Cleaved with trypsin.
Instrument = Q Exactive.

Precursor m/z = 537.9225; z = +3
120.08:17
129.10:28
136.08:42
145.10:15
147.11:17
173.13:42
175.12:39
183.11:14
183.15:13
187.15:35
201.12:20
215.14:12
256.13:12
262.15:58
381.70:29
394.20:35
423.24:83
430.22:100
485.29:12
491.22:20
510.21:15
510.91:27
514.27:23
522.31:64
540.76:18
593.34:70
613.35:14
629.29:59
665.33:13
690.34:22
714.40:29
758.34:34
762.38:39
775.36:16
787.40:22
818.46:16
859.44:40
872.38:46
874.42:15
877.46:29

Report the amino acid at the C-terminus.
Arginine, i.e. R.

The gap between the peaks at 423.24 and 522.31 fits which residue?
A residue mass of 99.07, that of valine (V), matches the observed gap of 99.07.

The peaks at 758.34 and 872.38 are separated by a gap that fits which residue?
The spacing comes out at 114.04. That corresponds to asparagine (N), residue mass 114.04.

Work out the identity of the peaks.
y1 +R 175.12 | y3 +TF 423.24 | y4 +V 522.31 | y5 +A 593.34 | b4 514.27 | b5 +D 629.29 | b6 +E 758.34 | b7 +N 872.38 | b8^2+ +M[Oxidation] 510.21 | imm(F) 120.08

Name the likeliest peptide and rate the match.
REIDDENM[Oxidation]AVTFR
Match probability: 0.99